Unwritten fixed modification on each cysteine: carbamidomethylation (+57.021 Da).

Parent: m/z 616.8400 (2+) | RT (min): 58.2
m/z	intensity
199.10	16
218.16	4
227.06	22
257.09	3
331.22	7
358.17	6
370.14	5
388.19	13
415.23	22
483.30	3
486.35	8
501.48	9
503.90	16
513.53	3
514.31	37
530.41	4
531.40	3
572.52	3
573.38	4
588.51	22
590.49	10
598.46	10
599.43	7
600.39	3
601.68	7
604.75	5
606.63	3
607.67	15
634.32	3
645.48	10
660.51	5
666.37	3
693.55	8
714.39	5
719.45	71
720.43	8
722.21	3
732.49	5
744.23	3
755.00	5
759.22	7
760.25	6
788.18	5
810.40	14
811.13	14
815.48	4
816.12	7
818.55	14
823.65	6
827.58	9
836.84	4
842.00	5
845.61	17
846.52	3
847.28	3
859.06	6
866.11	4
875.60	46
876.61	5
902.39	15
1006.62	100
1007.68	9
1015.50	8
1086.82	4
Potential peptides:
#1 [+26.0157]-SIMGVMSLGIAK, probability 0.80
Observed mass: 1231.665 Da
Fragment assignments:
199.10	16	a2
218.16	4	y2
227.06	22	b2
257.09	3	unassigned
331.22	7	y3
358.17	6	b3
370.14	5	unassigned
388.19	13	y4
415.23	22	b4
483.30	3	y5-18
486.35	8	a5
501.48	9	y5
503.90	16	y10(2+)
513.53	3	unassigned
514.31	37	b5
530.41	4	unassigned
531.40	3	unassigned
572.52	3	unassigned
573.38	4	unassigned
588.51	22	y6
590.49	10	unassigned
598.46	10	unassigned
599.43	7	unassigned
600.39	3	unassigned
601.68	7	unassigned
604.75	5	unassigned
606.63	3	unassigned
607.67	15	precursor-18(2+)
634.32	3	unassigned
645.48	10	b6
660.51	5	unassigned
666.37	3	unassigned
693.55	8	unassigned
714.39	5	b7-18
719.45	71	y7
720.43	8	y7 13C
722.21	3	unassigned
732.49	5	b7
744.23	3	unassigned
755.00	5	unassigned
759.22	7	unassigned
760.25	6	unassigned
788.18	5	unassigned
810.40	14	unassigned
811.13	14	unassigned
815.48	4	unassigned
816.12	7	unassigned
818.55	14	y8
823.65	6	unassigned
827.58	9	b8-18
836.84	4	unassigned
842.00	5	unassigned
845.61	17	b8
846.52	3	b8 13C
847.28	3	unassigned
859.06	6	unassigned
866.11	4	unassigned
875.60	46	y9
876.61	5	y9 13C
902.39	15	b9
1006.62	100	y10
1007.68	9	y10 13C
1015.50	8	b10
1086.82	4	b11

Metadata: The sample material stems from Bacillus subtilis subsp. subtilis str. 168. Sample conditions: strain: 168 trp+; material: cells (intracellular proteins); extract: Lys-C digest; method: LTQ Orbitrap Elite, CID. Peptide fragmentation: CID. Fragments were measured at unit resolution, so match them within 0.5 m/z.